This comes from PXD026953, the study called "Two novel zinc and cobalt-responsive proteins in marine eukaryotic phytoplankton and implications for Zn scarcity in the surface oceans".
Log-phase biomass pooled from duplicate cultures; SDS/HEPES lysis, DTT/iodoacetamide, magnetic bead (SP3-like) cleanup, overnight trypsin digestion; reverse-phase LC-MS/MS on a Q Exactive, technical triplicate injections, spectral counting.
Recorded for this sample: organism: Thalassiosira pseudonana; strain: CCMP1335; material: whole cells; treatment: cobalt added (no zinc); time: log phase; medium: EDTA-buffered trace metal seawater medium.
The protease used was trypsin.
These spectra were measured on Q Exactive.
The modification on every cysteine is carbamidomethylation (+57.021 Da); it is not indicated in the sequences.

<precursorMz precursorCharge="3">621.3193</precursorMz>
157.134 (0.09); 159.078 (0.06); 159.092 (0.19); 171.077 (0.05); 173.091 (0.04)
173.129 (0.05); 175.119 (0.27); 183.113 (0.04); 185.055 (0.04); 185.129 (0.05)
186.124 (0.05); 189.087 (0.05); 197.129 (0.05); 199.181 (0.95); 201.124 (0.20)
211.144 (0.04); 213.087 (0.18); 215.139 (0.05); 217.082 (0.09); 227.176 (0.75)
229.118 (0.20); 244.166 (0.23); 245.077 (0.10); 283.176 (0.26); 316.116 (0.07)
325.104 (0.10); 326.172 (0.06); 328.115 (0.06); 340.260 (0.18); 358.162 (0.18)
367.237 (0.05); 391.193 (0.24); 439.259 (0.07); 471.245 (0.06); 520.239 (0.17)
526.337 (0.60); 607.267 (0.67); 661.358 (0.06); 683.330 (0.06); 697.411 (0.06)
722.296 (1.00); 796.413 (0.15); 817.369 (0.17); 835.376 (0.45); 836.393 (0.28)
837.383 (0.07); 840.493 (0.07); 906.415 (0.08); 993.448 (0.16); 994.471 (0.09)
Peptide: ILLLDEATSALDSESER (confidence 0.99)
Molecular formula: C78H132N20O32
Calculated monoisotopic mass: 1860.9317 Da
Error: +2.4 ppm
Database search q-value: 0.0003
Neutral mass: 1860.936 Da
Fragment ions:
157.134 (0.09) (int(AL-CO)); 159.078 (0.06) (int(SA)); 159.092 (0.19) (?); 171.077 (0.05) (int(TS-H2O)); 173.091 (0.04) (int(AT))
173.129 (0.05) (?); 175.119 (0.27) (y1); 183.113 (0.04) (?); 185.055 (0.04) (?); 185.129 (0.05) (int(AL))
186.124 (0.05) (?); 189.087 (0.05) (int(TS)); 197.129 (0.05) (?); 199.181 (0.95) (a2); 201.124 (0.20) (int(LD-CO))
211.144 (0.04) (?); 213.087 (0.18) (?); 215.139 (0.05) (?); 217.082 (0.09) (int(SE)); 227.176 (0.75) (b2)
229.118 (0.20) (int(LD)); 244.166 (0.23) (?); 245.077 (0.10) (int(DE)); 283.176 (0.26) (?); 316.116 (0.07) (int(DEA))
325.104 (0.10) (?); 326.172 (0.06) (?); 328.115 (0.06) (?); 340.260 (0.18) (b3); 358.162 (0.18) (int(LDE))
367.237 (0.05) (?); 391.193 (0.24) (y3); 439.259 (0.07) (?); 471.245 (0.06) (int(LLDE)); 520.239 (0.17) (y4)
526.337 (0.60) (?); 607.267 (0.67) (y5); 661.358 (0.06) (?); 683.330 (0.06) (?); 697.411 (0.06) (b6)
722.296 (1.00) (y6); 796.413 (0.15) (?); 817.369 (0.17) (y7-H2O); 835.376 (0.45) (y7); 836.393 (0.28) (?)
837.383 (0.07) (?); 840.493 (0.07) (?); 906.415 (0.08) (y8); 993.448 (0.16) (y9); 994.471 (0.09) (?)